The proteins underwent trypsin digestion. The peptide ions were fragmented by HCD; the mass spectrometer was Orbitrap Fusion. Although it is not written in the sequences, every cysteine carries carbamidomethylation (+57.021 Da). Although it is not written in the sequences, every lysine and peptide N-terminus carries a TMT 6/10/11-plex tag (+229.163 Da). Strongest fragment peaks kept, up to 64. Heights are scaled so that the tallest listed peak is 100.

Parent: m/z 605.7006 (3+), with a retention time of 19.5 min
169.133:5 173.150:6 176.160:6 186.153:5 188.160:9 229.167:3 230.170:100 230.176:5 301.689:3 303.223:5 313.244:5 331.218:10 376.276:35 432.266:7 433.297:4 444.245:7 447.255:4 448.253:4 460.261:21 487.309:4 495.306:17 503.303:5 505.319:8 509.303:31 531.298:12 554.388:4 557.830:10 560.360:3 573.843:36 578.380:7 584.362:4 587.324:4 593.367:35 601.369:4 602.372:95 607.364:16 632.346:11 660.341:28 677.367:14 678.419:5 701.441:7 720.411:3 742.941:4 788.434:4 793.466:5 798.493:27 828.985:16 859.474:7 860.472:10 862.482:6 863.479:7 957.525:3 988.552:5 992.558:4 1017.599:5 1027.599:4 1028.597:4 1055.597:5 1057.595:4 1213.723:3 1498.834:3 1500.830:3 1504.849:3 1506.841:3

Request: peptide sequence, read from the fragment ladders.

The precursor has m/z 605.7006 and charge 3+, which gives a neutral mass of 1814.080 Da.

Series: y; read from: C-terminus; start: water plus a proton (19.018):
y1 376.276: +357.258 = K(+229.16)
y2 505.319: +129.043 = E
y3 602.372: +97.053 = P
y4 701.441: +99.069 = V
y5 798.493: +97.052 = P
The last y ion falls 1016.59 short of MH+, which corresponds to an unassigned stretch

The b-ion series, read from the N-terminus, with a start of 1.007 (one proton):
b1 331.218: +330.211 = T with the terminal +229.16
b2 460.261: +129.043 = E
b3 531.298: +71.037 = A
b4 660.341: +129.043 = E
b5 1017.599: +357.258 = K(+229.16)
b7 1213.723: +196.124 = a gap that may be P + V (this step gives no order)
Step from the final b ion to the whole peptide (MH+ - H2O): 583.35 = an unassigned stretch

It matches TEAEKPVPEK, which is 1814.076 Da by calculation.

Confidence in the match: 99%
Matched peaks:
376.276	y1
505.319	y2
602.372	y3
301.689	y3++
701.441	y4
798.493	y5
578.380	y6++
678.419	y8++
742.941	y9++
331.218	b1
460.261	b2
531.298	b3
660.341	b4
1017.599	b5
509.303	b5++
557.830	b6++
1213.723	b7
607.364	b7++
720.411	b9++
487.309	y2-H2O
584.362	y3-H2O
303.223	a1
432.266	a2
503.303	a3
632.346	a4
554.388	int KPV
230.170	cleaved tag